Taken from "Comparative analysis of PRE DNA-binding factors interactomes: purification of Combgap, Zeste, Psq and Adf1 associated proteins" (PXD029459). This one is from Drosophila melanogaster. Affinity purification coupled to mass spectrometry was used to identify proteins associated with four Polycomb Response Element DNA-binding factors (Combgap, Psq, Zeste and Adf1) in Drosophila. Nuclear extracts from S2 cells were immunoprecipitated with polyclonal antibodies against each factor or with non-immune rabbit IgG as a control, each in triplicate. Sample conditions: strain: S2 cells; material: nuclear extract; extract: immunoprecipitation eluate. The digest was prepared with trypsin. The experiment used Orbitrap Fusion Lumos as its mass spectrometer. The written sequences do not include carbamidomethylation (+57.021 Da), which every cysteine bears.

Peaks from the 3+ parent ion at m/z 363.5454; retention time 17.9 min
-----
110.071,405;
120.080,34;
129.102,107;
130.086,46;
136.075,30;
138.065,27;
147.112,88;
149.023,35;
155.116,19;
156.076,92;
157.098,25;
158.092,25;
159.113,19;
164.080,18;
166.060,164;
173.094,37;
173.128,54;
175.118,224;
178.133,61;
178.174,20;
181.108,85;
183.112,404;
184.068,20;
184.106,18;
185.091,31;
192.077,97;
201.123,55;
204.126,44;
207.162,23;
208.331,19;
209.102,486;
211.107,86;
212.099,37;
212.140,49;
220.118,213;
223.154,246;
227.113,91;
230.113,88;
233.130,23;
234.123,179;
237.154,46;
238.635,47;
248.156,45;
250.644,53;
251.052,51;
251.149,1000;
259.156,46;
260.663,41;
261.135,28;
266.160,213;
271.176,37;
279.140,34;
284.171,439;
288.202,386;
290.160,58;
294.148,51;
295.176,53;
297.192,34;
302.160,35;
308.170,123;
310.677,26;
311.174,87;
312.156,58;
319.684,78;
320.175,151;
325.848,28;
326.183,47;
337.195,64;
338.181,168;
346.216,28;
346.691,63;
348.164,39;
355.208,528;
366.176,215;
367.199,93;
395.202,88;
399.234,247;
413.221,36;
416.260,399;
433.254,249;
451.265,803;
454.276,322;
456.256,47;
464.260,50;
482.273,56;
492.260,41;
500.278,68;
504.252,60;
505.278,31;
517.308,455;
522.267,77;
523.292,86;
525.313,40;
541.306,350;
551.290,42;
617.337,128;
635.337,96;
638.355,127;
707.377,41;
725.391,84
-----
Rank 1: LHISPSVAHK
Est. probability: 99%
Formula: C49H81N15O13
Share of listed intensity explained: 57%
Bonds covered: 9 of 9
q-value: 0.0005
Protein match: Dynactin subunit 2 (DCTN2-p50, Q7K2D2)
Position in protein: 46-55
Taxon: Drosophila melanogaster
Residues the ladder does not order: none
Fragment matches:
  110.071 imm(H)
  129.102 y1-H2O
  130.086 y1-NH3
  147.112 y1
  157.098 int(SP-CO)
  173.128 int(IS-CO)
  181.108 int(AH-CO)
  183.112 int(IS-H2O)
  185.091 int(SP)
  201.123 int(IS)
  209.102 int(AH)
  223.154 a2
  251.149 b2
  266.160 y2-H2O
  284.171 y2
  308.170 int(VAH)
  310.677 y6-H2O++
  319.684 y6++
  325.848 y9+++
  337.195 y3-H2O
  338.181 y3-NH3
  355.208 y3
  395.202 int(SVAH)
  433.254 b4-H2O
  451.265 b4
  454.276 y4
  523.292 y5-H2O
  541.306 y5
  617.337 b6-H2O
  638.355 y6
  707.377 y7-H2O
  725.391 y7